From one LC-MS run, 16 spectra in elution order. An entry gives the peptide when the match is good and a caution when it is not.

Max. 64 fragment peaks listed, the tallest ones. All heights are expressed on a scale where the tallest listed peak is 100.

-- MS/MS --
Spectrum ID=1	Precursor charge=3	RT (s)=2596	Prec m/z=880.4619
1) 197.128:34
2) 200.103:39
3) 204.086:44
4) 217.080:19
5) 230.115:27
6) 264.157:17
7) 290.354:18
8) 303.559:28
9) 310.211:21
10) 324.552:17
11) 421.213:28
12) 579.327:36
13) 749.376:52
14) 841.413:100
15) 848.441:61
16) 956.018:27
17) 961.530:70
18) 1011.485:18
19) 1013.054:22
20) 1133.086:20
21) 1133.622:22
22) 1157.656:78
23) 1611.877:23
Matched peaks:
749.376: y(7)
848.441: y(8)
961.530: y(9)
1157.656: y(11)
579.327: y(11)²⁺
956.018: y(19)²⁺
230.115: b(3)
1011.485: b(10)-NH3
197.128: internal PV
200.103: internal AQ
310.211: internal PVI
Peptide: SAAQQELDGKPASPTPVIVTSQTANK at M+1, possible, 60%; other, possible, 40%

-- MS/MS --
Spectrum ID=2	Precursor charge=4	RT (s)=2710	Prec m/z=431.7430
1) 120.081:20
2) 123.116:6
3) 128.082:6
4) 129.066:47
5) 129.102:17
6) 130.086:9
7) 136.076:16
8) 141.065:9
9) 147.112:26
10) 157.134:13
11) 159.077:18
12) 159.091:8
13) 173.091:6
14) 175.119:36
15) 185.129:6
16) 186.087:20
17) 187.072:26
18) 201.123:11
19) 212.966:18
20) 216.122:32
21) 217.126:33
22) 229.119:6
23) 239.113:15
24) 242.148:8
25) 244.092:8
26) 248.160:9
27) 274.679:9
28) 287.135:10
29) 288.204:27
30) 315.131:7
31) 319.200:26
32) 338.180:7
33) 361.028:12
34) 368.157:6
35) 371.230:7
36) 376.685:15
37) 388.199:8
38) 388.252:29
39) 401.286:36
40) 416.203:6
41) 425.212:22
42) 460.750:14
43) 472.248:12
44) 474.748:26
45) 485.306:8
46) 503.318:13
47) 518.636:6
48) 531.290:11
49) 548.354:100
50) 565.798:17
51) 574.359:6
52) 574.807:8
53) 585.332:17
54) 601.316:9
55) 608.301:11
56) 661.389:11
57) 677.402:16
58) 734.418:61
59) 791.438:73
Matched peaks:
147.112: y(1)
248.160: y(2)
319.200: y(3)
503.318: y(5)
574.359: y(6)
661.389: y(7)
239.113: b(2)
368.157: b(3)
376.685: b(6)²⁺
425.212: b(7)²⁺
474.748: b(8)²⁺
531.290: b(9)²⁺
574.807: b(10)²⁺
129.102: y(1)-H2O
130.086: y(1)-NH3
485.306: y(5)-H2O
416.203: b(7)-H2O²⁺
565.798: b(10)-H2O²⁺
601.316: b(11)-H2O²⁺
371.230: internal VLSA
Peptide: THELRDPVLSAAIATK at M+2, confident, 99%

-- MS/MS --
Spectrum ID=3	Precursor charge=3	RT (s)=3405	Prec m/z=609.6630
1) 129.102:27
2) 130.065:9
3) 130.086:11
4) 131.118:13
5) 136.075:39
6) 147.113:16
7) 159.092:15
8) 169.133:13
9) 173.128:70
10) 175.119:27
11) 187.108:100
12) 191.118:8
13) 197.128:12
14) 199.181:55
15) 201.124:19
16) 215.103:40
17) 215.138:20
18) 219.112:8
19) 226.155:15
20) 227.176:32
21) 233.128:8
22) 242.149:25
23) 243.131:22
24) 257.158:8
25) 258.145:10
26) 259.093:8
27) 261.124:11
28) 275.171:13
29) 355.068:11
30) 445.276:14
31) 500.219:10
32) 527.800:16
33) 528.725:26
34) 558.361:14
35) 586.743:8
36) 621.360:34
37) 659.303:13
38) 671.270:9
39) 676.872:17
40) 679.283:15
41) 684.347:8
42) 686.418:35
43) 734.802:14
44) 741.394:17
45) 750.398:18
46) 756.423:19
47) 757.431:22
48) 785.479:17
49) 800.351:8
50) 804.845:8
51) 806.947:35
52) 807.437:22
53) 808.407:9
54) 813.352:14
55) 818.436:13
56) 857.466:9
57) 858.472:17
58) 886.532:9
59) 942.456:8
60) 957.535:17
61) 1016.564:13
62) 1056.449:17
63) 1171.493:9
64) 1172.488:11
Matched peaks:
147.113: y(1)
275.171: y(2)
445.276: y(4)
558.361: y(5)
1016.564: y(9)
621.360: y(11)²⁺
750.398: y(13)²⁺
806.947: y(14)²⁺
215.103: b(2)
129.102: y(1)-H2O
130.086: y(1)-NH3
257.158: y(2)-H2O
258.145: y(2)-NH3
676.872: y(12)-H2O²⁺
741.394: y(13)-H2O²⁺
187.108: a(2)
Peptide: DVLQ[Deamidated]EPKTEDIIAVQK, probable, 90%

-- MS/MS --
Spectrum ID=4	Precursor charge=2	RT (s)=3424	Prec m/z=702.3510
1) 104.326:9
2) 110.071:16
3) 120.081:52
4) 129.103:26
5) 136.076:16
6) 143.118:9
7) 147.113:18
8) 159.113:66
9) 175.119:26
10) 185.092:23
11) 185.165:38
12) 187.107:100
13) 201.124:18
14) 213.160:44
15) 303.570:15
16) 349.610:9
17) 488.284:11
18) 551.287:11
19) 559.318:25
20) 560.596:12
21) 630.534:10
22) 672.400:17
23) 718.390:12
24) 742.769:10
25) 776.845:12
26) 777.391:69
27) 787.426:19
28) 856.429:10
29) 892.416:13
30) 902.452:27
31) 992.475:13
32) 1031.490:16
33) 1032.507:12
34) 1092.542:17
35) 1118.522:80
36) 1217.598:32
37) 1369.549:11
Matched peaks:
175.119: y(1)
488.284: y(4)
559.318: y(5)
672.400: y(6)
787.426: y(7)
902.452: y(8)
1031.490: y(9)
1118.522: y(10)
1217.598: y(11)
187.107: b(2)
159.113: a(2)
Peptide: SVVSEDDLAALER, confident, 99%

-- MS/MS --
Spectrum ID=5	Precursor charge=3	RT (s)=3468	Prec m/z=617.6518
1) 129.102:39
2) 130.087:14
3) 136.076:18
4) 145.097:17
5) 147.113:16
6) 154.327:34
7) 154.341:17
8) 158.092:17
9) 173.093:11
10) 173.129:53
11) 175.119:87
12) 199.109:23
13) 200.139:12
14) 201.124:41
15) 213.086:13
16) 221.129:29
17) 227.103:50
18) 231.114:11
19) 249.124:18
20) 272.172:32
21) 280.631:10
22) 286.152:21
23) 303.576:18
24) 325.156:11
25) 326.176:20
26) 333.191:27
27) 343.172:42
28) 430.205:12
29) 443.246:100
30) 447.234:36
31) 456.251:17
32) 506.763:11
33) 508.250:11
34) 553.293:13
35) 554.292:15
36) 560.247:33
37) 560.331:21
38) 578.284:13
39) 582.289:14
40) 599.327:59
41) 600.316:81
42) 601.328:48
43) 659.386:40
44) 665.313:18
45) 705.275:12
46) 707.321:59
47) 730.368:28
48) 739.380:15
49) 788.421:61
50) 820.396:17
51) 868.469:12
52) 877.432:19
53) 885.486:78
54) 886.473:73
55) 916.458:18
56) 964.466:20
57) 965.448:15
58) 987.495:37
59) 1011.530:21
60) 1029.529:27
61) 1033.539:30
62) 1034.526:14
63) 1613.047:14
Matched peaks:
147.113: y(1)
333.191: y(2)
447.234: y(3)
659.386: y(5)
788.421: y(6)
885.486: y(7)
443.246: y(7)²⁺
1029.529: y(9)
560.247: b(4)
280.631: b(4)²⁺
707.321: b(5)
820.396: b(6)
877.432: b(7)
964.466: b(8)
129.102: y(1)-H2O
130.087: y(1)-NH3
430.205: y(3)-NH3
868.469: y(7)-NH3
1011.530: y(9)-H2O
506.763: y(9)-NH3²⁺
739.380: internal PEVINW
Peptide: KC[Propionamide]QEFLGSPEVINWK at M+2, confident, 99%

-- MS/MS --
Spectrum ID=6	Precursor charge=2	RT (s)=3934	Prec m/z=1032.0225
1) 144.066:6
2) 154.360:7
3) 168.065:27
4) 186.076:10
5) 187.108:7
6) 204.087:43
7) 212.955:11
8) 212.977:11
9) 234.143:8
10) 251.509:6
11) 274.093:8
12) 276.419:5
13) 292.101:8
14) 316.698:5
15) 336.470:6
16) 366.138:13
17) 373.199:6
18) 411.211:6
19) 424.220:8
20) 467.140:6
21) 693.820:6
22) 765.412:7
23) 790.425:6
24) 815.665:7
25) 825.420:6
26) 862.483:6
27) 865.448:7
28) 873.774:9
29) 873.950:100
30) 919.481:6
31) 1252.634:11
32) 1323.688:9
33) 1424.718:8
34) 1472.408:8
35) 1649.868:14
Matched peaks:
234.143: y(2)
790.425: y(7)
919.481: y(8)
1252.634: y(11)
1323.688: y(12)
1424.718: y(13)
1649.868: y(15)
825.420: y(15)²⁺
873.950: y(16)²⁺
865.448: y(16)-NH3²⁺
187.108: a(2)
424.220: internal TPPQ
Peptide: DVTPPQTAGYIEVTDLQSK at M+1, probable, 90%

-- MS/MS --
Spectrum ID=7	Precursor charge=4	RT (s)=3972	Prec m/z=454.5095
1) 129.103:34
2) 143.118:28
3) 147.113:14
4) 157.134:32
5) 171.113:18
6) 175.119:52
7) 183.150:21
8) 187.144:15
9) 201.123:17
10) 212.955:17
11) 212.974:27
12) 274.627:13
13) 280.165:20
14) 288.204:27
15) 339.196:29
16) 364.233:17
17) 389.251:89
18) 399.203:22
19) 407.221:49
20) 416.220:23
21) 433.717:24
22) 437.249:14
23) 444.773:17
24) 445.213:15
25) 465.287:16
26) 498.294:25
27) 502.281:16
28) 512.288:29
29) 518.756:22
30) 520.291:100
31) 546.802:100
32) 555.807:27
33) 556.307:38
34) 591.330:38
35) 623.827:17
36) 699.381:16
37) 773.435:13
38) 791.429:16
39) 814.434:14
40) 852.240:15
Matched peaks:
175.119: y(1)
288.204: y(2)
389.251: y(3)
520.291: y(4)
591.330: y(5)
791.429: y(7)
364.233: b(3)
465.287: b(4)
699.381: b(6)
407.221: b(7)²⁺
512.288: b(9)²⁺
555.807: b(10)²⁺
502.281: y(4)-H2O
773.435: y(7)-H2O
546.802: b(10)-H2O²⁺
201.123: internal IS
556.307: b(10)²⁺ isotope
Peptide: LLHTPHNPISLAMTLR at M+1, confident, 99%

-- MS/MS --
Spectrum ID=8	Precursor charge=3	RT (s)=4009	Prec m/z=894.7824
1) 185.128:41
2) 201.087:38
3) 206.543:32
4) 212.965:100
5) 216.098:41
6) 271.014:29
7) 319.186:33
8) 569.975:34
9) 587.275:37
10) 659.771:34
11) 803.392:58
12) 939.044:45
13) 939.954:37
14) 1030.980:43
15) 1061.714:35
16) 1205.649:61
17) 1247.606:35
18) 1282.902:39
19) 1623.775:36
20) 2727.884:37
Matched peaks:
1205.649: y(10)
939.954: y(16)²⁺
185.128: b(2)
803.392: b(8)
1030.980: y(18)-NH3²⁺
587.275: b(6)-NH3
Peptide: ALSQGFQASWNQASPEIKELYGEK at M+1, possible, 60%; other, possible, 40%

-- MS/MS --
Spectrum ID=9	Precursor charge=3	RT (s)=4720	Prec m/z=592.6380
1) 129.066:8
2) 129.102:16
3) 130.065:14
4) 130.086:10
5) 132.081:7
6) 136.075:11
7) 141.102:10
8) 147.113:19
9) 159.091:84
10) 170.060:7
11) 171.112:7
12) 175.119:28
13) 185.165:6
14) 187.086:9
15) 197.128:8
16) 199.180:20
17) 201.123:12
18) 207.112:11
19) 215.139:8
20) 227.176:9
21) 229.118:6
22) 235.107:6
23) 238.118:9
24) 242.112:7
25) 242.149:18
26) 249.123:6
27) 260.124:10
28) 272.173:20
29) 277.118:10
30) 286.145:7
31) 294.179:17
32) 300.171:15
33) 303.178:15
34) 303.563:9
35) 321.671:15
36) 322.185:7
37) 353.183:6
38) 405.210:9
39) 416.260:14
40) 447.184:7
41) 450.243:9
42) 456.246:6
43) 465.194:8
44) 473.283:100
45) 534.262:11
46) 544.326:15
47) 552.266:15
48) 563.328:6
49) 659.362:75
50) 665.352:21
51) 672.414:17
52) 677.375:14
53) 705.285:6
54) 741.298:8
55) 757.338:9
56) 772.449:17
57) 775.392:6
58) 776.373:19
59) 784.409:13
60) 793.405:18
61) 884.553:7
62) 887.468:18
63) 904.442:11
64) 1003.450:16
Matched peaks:
175.119: y(1)
303.178: y(2)
416.260: y(3)
473.283: y(4)
659.362: y(5)
772.449: y(6)
887.468: y(7)
260.124: b(3)
1003.450: b(10)
321.671: y(5)-NH3²⁺
242.112: b(3)-H2O
456.246: b(5)-H2O
757.338: b(8)-H2O
171.112: internal GL
197.128: internal TL-H2O
201.123: internal LD-CO
215.139: internal TL
229.118: internal LD
242.149: internal IQ
300.171: internal LW
159.091: imm. W
Peptide: TGTLTEDGLDLWGIQR at M+1, confident, 99%

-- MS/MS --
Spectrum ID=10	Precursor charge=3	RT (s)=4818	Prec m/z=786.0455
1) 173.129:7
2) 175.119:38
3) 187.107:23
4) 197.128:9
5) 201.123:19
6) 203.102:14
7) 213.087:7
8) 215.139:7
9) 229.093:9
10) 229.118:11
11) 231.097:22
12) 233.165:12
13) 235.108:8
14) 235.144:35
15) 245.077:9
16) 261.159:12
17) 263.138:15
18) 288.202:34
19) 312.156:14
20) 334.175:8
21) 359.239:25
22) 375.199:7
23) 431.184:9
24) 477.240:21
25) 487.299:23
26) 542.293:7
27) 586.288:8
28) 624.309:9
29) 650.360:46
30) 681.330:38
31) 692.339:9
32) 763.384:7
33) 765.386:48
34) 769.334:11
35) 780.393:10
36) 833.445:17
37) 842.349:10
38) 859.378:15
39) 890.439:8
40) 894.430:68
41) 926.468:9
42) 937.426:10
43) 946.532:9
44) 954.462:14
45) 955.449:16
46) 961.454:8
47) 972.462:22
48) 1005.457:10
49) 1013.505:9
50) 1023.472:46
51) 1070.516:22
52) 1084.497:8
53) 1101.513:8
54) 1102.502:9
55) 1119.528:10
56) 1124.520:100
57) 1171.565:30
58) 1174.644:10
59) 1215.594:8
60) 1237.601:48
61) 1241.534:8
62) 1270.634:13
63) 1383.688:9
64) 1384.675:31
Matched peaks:
175.119: y(1)
288.202: y(2)
359.239: y(3)
487.299: y(4)
650.360: y(5)
765.386: y(6)
894.430: y(7)
1023.472: y(8)
1124.520: y(9)
1237.601: y(10)
1384.675: y(11)
187.107: b(2)
859.378: b(8)
972.462: b(9)
1119.528: b(10)
1005.457: y(8)-H2O
842.349: b(8)-NH3
1101.513: b(10)-H2O
1102.502: b(10)-NH3
1215.594: b(11)-NH3
173.129: internal SL-CO
197.128: internal IT-H2O
201.123: internal SL
203.102: internal TE-CO
213.087: internal TE-H2O
215.139: internal IT
229.093: internal NN
231.097: internal TE
233.165: internal LF-CO
245.077: internal N[Deamidated]E
261.159: internal LF
375.199: internal NLF
Peptide: SVN[Deamidated]ESLNNLFITEEDYQALR, likely, 70%; SVNESLN[Deamidated]NLFITEEDYQALR, unlikely, 15%; SVNESLNN[Deamidated]LFITEEDYQALR, unlikely, 10%
These differ only in where the modification sits.

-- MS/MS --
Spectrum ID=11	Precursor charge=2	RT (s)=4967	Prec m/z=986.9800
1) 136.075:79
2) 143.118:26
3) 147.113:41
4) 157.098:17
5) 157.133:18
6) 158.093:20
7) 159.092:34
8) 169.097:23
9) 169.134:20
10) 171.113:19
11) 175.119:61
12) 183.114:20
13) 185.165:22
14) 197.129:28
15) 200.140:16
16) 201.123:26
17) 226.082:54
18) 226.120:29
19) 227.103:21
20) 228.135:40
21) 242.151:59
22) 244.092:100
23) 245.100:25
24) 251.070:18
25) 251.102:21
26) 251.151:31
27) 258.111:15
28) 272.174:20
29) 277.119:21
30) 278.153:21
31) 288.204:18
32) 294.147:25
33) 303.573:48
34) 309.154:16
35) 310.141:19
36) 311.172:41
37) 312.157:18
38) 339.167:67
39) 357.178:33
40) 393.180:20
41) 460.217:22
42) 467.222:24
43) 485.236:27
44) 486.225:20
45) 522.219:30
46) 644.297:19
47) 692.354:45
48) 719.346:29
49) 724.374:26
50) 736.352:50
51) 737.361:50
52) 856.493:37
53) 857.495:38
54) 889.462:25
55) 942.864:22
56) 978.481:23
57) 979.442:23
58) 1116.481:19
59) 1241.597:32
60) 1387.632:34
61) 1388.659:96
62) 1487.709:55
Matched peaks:
147.113: y(1)
278.153: y(2)
393.180: y(3)
522.219: y(4)
736.352: y(6)
978.481: y(8)
1387.632: y(11)
244.092: b(2)
357.178: b(3)
485.236: b(4)
226.082: b(2)-H2O
339.167: b(3)-H2O
467.222: b(4)-H2O
737.361: y(6) isotope
Peptide: ENIQVFDFELTLEDMK at M+2, confident, 99%

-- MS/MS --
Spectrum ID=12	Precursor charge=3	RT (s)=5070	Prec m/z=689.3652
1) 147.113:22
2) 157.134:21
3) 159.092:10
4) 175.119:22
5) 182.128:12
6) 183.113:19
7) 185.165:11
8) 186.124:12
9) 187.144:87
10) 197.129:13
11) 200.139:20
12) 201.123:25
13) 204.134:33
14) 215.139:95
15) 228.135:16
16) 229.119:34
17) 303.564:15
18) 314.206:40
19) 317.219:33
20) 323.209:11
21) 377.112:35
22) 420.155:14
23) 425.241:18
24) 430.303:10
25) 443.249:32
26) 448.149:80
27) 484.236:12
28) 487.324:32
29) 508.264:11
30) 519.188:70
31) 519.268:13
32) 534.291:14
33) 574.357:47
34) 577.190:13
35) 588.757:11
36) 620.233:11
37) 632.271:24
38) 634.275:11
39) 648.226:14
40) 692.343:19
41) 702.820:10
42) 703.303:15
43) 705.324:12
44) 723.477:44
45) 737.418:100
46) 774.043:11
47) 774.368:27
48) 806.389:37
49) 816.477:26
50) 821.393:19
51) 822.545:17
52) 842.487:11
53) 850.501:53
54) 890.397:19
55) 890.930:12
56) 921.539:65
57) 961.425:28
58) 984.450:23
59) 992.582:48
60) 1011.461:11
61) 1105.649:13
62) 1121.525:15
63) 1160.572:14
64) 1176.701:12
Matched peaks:
147.113: y(1)
204.134: y(2)
317.219: y(3)
430.303: y(4)
487.324: y(5)
574.357: y(6)
737.418: y(7)
850.501: y(8)
921.539: y(9)
992.582: y(10)
1105.649: y(11)
1176.701: y(12)
215.139: b(2)
314.206: b(3)
443.249: b(4)
890.397: b(9)
961.425: b(10)
186.124: y(2)-H2O
197.129: b(2)-H2O
425.241: b(4)-H2O
187.144: a(2)
201.123: internal VE-CO
229.119: internal VE
377.112: internal PAC[Trioxidation]G
448.149: internal PAC[Trioxidation]GA
519.188: internal PAC[Trioxidation]GAA
Peptide: TLVEPAC[Trioxidation]GAALAAIYSGLLGK, probable, 85%; other, unlikely, 15%

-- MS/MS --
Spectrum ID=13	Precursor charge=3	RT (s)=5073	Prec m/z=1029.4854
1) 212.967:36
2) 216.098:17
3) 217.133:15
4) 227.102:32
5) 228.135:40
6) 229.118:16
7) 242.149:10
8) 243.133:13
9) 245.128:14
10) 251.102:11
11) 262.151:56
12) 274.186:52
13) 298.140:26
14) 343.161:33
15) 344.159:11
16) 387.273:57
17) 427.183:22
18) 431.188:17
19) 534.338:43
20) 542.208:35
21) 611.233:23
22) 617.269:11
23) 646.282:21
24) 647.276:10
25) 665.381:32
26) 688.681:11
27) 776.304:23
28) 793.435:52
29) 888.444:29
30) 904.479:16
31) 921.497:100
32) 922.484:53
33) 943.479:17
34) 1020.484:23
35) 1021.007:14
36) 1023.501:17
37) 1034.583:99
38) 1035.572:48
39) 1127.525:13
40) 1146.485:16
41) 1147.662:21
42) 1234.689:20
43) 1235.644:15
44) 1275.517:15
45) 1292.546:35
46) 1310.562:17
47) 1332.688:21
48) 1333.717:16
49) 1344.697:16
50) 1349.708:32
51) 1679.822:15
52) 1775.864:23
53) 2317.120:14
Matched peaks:
274.186: y(2)
387.273: y(3)
534.338: y(4)
665.381: y(5)
793.435: y(6)
921.497: y(7)
1034.583: y(8)
1147.662: y(9)
1234.689: y(10)
1349.708: y(11)
1775.864: y(15)
888.444: y(15)²⁺
216.098: b(2)
646.282: b(6)
1310.562: b(12)
904.479: y(7)-NH3
1332.688: y(11)-NH3
1292.546: b(12)-H2O
217.133: internal PF-CO
227.102: internal PE
242.149: internal LQ
245.128: internal PF
298.140: internal PEA
427.183: internal PEAE
431.188: internal PFGE
542.208: internal PEAED
Peptide: TNPFGETEDATFPEAEDSLLQQMFIVR at M+1, confident, 99%

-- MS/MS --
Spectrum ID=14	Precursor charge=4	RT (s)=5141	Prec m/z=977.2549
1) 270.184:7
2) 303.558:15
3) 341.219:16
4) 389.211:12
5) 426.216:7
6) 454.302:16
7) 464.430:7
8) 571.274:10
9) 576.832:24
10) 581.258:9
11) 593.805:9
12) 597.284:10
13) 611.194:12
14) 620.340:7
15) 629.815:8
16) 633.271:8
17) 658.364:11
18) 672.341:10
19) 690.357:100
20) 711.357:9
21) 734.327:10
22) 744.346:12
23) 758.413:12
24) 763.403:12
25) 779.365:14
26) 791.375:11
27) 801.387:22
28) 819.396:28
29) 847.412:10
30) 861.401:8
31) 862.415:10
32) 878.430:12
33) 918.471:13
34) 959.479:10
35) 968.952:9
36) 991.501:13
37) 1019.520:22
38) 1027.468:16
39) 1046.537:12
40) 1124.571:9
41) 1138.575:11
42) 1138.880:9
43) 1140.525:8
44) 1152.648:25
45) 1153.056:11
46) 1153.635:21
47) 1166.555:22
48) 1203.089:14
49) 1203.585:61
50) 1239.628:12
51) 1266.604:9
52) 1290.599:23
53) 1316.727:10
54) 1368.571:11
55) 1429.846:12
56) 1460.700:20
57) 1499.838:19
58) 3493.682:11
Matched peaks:
389.211: y(4)
690.357: y(7)
819.396: y(8)
918.471: y(9)
1019.520: y(10)
1166.555: y(11)
1203.089: y(22)²⁺
270.184: b(3)
341.219: b(4)
454.302: b(5)
1152.648: b(12)
576.832: b(12)²⁺
658.364: b(13)²⁺
1499.838: b(15)
801.387: y(8)-H2O
1153.635: b(22)-H2O²⁺
426.216: internal APWA
571.274: internal PGTSVE
1203.585: y(22)²⁺ isotope
Peptide: VGLAIKPGTSVEYLAPWANQIDMALVM[Oxidation]TVEPGFGGQK at M+2, possible, 55%; VGLAIKPGTSVEYLAPWAN[Deamidated]QIDMALVM[Oxidation]TVEPGFGGQK at M+1, unlikely, 25%; VGLAIKPGTSVEYLAPWANQ[Deamidated]IDMALVM[Oxidation]TVEPGFGGQK at M+1, unlikely, 5%
The extra dalton could be deamidation or an isotope peak.

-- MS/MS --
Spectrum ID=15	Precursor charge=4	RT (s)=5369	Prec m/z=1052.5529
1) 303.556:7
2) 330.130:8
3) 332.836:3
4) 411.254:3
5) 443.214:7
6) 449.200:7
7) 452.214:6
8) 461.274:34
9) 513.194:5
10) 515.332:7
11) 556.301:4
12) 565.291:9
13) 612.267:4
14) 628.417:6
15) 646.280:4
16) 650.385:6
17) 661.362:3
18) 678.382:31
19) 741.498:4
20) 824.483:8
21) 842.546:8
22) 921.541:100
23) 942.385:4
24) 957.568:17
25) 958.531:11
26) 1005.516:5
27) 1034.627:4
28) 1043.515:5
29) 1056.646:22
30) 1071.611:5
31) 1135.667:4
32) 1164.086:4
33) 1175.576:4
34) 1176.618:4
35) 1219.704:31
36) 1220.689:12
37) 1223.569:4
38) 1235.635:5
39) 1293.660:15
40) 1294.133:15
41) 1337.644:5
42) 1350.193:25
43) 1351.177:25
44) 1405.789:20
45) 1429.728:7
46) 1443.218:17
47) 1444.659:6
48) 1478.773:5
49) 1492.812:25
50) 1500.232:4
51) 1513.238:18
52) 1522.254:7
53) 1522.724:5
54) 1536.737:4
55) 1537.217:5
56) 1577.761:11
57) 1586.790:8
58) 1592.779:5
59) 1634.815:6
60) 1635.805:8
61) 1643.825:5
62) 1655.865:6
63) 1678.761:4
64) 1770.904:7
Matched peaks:
824.483: y(7)
921.541: y(8)
461.274: y(8)²⁺
1034.627: y(9)
1135.667: y(10)
330.130: b(3)
443.214: b(4)
556.301: b(5)
1478.773: b(13)
1164.086: b(20)²⁺
1293.660: b(23)²⁺
1350.193: b(24)²⁺
1443.218: b(25)²⁺
1586.790: b(27)²⁺
1235.635: y(21)-NH3²⁺
1577.761: b(27)-H2O²⁺
1634.815: b(28)-NH3²⁺
452.214: internal PPEQ
678.382: internal PPEQLL
Peptide: DDVLINSQTIEHIIQLVEEHGSDIWWTLPPEQLLPK at M+1, probable, 90%

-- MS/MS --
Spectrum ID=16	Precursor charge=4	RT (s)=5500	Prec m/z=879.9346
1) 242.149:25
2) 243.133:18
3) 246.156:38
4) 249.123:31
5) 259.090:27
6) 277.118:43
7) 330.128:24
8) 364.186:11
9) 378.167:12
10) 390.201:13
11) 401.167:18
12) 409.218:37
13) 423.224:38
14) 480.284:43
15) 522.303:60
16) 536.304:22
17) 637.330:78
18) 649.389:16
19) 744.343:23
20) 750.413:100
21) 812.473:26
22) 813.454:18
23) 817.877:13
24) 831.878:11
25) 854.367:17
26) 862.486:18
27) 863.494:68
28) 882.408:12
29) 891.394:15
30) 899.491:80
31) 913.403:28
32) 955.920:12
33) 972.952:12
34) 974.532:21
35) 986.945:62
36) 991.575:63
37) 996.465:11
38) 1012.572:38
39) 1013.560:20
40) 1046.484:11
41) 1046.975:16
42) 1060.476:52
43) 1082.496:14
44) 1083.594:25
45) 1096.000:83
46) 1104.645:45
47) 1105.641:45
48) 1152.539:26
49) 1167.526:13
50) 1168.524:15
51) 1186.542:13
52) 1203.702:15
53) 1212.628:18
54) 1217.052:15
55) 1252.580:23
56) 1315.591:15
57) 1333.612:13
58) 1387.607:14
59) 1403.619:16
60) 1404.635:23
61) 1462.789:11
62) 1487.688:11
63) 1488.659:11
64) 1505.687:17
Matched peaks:
423.224: y(3)
536.304: y(4)
649.389: y(5)
899.491: y(7)
1012.572: y(8)
1083.594: y(9)
1212.628: y(10)
854.367: b(9)
1387.607: b(14)
831.878: b(16)²⁺
913.403: b(17)²⁺
986.945: b(18)²⁺
1060.476: b(19)²⁺
1096.000: b(20)²⁺
1152.539: b(21)²⁺
1217.052: b(22)²⁺
1252.580: b(23)²⁺
364.186: internal ISY
390.201: internal LFE
Peptide: AESASGDHVPDIAHQFYFFALEAISYILFEK at M+1, probable, 90%

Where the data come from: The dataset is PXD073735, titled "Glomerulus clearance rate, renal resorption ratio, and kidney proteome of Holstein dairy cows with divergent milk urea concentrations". Organism(s): Bos taurus. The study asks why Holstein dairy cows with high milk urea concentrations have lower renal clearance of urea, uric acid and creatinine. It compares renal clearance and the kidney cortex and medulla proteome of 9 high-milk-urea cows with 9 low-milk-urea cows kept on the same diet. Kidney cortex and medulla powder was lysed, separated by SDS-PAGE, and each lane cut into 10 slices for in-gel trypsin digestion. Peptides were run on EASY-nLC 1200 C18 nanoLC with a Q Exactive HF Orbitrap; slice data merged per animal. The sample: strain: German Holstein; material: kidney cortex and medulla; medium: total mixed ration, 15% crude protein. Proteolysis: trypsin. Instrument: Q Exactive HF.